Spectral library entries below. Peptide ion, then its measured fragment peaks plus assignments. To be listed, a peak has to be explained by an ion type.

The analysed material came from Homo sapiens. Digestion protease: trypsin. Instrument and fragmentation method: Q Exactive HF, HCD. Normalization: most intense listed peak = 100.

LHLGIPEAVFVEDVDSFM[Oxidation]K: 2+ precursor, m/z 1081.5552
102.055 5 Imm-E
110.072 25 Imm-H
120.081 13 Imm-F
129.103 8 y1-H2O
130.087 6 y1-NH3
147.113 12 y1
183.150 7 int. IP-CO
211.145 7 int. IP
223.156 13 a2
251.151 100 b2
294.148 8 y2
298.141 5 int. PEA
308.172 6 int. HLG
364.235 49 b3
393.261 12 a4
397.210 7 int. GIPE
421.258 85 b4
464.251 7 y4-CH4SO
506.346 54 a5
528.258 14 y4
534.249 4 y9-H2O(2+)
534.342 96 b5
643.275 4 y5
678.346 4 y6-CH4SO
742.346 9 y6
793.371 6 y7-CH4SO
814.880 6 y14(2+)
831.473 5 b8
857.371 8 y7
930.535 7 b9
986.424 8 y8
1021.481 4 y9-CH4SO
1073.022 5 parent-NH3(2+)
1085.489 5 y9
1168.547 8 y10-CH4SO
1232.549 12 y10
1331.618 8 y11
1610.738 5 y14-H2O
1628.767 48 y14
1798.849 7 y16
Reliability: near certain

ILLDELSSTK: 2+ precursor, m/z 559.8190
102.056 19 Imm-E
129.103 26 y1-H2O
130.087 15 y1-NH3
147.113 33 y1
199.182 100 a2
227.177 44 b2
358.162 9 int. LDE
422.226 11 y4
535.315 8 y5
664.358 16 y6
779.383 35 y7
892.468 81 y8
1005.561 19 y9
Reliability: near certain

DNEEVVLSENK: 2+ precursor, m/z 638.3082
102.056 26 Imm-E
129.103 87 y1-H2O
130.087 50 y1-NH3
147.113 100 y1
202.083 15 a2
230.079 29 b2
244.131 27 y2-NH3
261.157 11 y2
373.175 63 y3-NH3
477.232 21 y4
590.318 22 y5
689.386 22 y6
788.450 20 y7
917.494 10 y8
Reliability: near certain